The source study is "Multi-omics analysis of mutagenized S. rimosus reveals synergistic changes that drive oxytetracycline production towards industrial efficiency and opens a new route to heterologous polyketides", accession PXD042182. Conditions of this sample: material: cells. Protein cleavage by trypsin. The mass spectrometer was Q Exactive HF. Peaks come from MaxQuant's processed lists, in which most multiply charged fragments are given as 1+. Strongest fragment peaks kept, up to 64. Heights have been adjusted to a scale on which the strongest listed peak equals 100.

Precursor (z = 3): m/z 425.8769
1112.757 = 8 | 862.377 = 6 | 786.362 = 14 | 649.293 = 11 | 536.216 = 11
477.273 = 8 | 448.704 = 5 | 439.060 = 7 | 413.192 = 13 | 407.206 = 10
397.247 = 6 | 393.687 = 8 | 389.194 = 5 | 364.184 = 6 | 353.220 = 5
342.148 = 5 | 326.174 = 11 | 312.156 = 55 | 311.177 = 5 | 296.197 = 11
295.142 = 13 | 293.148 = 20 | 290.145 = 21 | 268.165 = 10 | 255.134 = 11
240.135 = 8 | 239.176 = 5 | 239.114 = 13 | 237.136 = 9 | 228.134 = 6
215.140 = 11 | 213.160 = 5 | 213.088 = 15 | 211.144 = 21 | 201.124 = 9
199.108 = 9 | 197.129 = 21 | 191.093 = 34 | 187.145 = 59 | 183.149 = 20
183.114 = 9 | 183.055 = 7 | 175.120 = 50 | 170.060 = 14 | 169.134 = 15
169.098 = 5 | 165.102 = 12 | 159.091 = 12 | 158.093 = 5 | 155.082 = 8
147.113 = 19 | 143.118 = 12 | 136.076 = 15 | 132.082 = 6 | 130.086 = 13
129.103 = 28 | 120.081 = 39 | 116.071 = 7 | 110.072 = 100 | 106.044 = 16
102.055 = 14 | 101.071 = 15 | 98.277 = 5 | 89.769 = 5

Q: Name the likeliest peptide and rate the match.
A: {"TLFQHLMDDR": "99%"}

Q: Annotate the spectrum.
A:
110.072 → imm. H
187.145 → a2
175.120 → y1
120.081 → imm. F
197.129 → b2-H2O
290.145 → y2
101.071 → imm. Q
786.362 → y6
413.192 → FQH internal
649.293 → y5
215.140 → b2
536.216 → y4
393.687 → y6(2+)
448.704 → y7-H2O(2+)
158.093 → y1-NH3

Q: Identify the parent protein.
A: Phosphate-specific transport system accessory protein PhoU (SRIMR7_16395, A0ABY3Z0C0), residues 163 to 172.